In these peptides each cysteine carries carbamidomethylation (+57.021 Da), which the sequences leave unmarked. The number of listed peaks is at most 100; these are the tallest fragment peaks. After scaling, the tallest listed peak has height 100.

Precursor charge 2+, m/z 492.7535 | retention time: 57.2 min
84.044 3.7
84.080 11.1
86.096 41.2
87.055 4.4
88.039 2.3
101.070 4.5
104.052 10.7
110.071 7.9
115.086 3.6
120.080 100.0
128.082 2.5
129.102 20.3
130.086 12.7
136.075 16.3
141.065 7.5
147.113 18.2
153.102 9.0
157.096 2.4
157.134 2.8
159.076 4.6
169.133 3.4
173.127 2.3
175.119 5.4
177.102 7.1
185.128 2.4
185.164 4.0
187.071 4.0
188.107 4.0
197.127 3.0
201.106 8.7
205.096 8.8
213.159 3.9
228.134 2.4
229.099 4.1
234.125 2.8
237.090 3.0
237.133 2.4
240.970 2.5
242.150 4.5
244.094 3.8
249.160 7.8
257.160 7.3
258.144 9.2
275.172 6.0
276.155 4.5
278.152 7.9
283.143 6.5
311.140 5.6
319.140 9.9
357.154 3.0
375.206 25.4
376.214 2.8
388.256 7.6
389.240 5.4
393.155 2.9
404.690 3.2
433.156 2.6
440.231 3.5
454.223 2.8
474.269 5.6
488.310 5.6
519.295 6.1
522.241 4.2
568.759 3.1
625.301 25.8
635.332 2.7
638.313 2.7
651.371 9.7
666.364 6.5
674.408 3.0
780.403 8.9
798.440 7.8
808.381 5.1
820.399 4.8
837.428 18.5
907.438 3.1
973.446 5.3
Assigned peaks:
147.113,y1 +K
275.172,y2 +Q
388.256,y3 +L
519.295,y4 +M
666.364,y5 +F
780.403,y6 +N
837.428,y7 +G
205.096,b2 +FG
319.140,b3 +N
129.102,y1-H2O
130.086,y1-NH3
257.160,y2-H2O
258.144,y2-NH3
820.399,y7-NH3
177.102,a2
242.150,int(LQ)
84.044,immonium Q-NH3
84.080,immonium K-NH3
86.096,immonium L/I
87.055,immonium N
101.070,immonium Q
104.052,immonium M
120.080,immonium F
Call: FGNFMLQK [high]
Chemical formula: C46H69N11O11S
Intensity explained: 54%
Cleavages seen: 7 of 7
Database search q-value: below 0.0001
Protein match: Nucleolar protein 9 (TGME49_266400, S8EZ45)
Residues the ladder does not order: none

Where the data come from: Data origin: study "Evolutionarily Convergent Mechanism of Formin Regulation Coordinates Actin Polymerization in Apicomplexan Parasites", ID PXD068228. The sample originates from Toxoplasma gondii ME49. Experimental condition: strain: ME49; extract: in-gel tryptic digest. Cleavage enzyme: trypsin. MS/MS acquired on Orbitrap Eclipse.